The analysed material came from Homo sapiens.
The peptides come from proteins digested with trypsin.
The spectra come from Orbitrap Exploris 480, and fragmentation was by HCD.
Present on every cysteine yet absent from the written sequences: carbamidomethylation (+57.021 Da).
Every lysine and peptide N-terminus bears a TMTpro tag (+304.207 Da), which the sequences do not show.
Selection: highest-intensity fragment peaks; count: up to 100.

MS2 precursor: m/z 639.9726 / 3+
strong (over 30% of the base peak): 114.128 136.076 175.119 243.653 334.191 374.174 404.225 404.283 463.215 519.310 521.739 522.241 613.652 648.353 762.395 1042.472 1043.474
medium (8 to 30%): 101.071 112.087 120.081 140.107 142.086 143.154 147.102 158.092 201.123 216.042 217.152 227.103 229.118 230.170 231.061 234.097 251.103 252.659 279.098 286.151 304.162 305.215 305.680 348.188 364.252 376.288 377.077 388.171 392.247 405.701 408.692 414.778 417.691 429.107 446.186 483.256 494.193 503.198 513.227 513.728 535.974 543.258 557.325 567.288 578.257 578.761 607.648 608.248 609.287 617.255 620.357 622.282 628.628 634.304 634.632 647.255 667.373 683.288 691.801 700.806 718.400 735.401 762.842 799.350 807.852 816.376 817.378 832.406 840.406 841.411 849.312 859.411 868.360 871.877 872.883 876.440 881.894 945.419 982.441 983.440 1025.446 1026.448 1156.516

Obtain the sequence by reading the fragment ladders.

The precursor at m/z 639.9726 with charge 3+ has a neutral mass of 1916.896 Da.

For the y series, read from the C-terminus and start from water plus a proton (19.018):
y1 175.119: +156.101 = R
y2 304.162: +129.043 = E
y? 816.376: +512.214 = a gap (residues unknown)
y? 945.419: +129.043 = E
y? 1042.472: +97.053 = P
y? 1156.516: +114.044 = N
From: last y ion; to: whole peptide (MH+); difference: 761.39 = a gap (residues unknown)

Beginning at a proton (1.007), read the b ions from the N-terminus:
b1 404.283: +403.276 = V with the terminal +304.21
b2 519.310: +115.027 = D
b3 648.353: +129.043 = E
b4 762.395: +114.042 = N
b5 876.440: +114.045 = N

Reading, N- to C-terminus: VDENNPE[512.214 Da]ER (unresolved stretches are given as masses).

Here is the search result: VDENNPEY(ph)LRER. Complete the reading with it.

Y(ph)LR weighs 512.215, for the gap of 512.214.
Its calculated mass is 1916.895 Da, and the precursor gives 1916.896.

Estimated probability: 0.99
Fragment ions:
112.087 → immonium R-NH3
136.076 → immonium Y
158.092 → y1-NH3
175.119 → y1
216.042 → immonium Y(ph)
286.151 → y2-H2O
304.162 → y2
305.215 → tag ion
376.288 → a1
404.283 → b1
408.692 → y5²⁺
513.227 → y7-NH3²⁺
513.728 → y7-NH3²⁺ iso1
519.310 → b2
521.739 → y7²⁺
578.761 → y8²⁺
620.357 → a3
634.304 → precursor-NH3³⁺
648.353 → b3
762.395 → b4
799.350 → y5-NH3
816.376 → y5
859.411 → b5-NH3
868.360 → int(PEY(ph)LRE)
876.440 → b5
945.419 → y6
1025.446 → y7-NH3
1026.448 → y7-NH3 iso1
1042.472 → y7
1156.516 → y8